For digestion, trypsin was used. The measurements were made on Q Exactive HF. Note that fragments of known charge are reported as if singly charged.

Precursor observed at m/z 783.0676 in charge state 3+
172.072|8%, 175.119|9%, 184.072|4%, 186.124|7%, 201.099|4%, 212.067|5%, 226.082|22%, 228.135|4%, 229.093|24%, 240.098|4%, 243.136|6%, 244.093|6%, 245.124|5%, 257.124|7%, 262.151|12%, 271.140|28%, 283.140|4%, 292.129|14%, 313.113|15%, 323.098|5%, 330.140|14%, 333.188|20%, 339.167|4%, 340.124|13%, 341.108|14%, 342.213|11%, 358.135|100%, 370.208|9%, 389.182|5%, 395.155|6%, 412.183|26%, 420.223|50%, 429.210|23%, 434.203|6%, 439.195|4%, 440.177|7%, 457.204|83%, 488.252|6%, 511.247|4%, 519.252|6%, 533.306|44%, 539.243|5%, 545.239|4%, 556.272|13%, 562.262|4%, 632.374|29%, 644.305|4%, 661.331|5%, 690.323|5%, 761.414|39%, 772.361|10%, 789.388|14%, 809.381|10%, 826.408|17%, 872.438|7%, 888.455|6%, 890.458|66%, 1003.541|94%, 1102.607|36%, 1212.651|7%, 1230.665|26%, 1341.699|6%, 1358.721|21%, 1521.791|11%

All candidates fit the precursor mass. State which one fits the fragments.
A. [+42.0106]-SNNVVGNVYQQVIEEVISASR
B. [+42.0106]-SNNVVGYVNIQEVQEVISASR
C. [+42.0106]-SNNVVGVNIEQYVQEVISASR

A - [+42.0106]-SNNVVGNVYQQVIEEVISASR. Matched b and y ions: 18 for A, 12 for B and 13 for C.

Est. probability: 99%
Identified fragments: 172.072 [internal GN] | 175.119 [y1] | 201.099 [internal NN-CO] | 226.082 [b2-H2O] | 228.135 [internal QV] | 229.093 [internal NN] | 244.093 [b2] | 245.124 [y2-NH3] | 257.124 [internal QQ] | 262.151 [y2] | 271.140 [internal VGN] | 292.129 [internal YQ] | 330.140 [a3] | 333.188 [y3] | 340.124 [b3-H2O] | 341.108 [b3-NH3] | 358.135 [b3] | 370.208 [internal NVVG] | 420.223 [y4] | 429.210 [a4] | 434.203 [internal GNVY] | 439.195 [b4-H2O] | 440.177 [b4-NH3] | 457.204 [b4] | 519.252 [internal VYQQ] | 533.306 [y5] | 539.243 [b5-NH3] | 556.272 [b5] | 632.374 [y6] | 761.414 [y7] | 809.381 [b8-NH3] | 826.408 [b8] | 872.438 [y8-H2O] | 890.458 [y8] | 1003.541 [y9] | 1102.607 [y10] | 1212.651 [y11-H2O] | 1230.665 [y11] | 1341.699 [y12-NH3] | 1358.721 [y12] | 1521.791 [y13]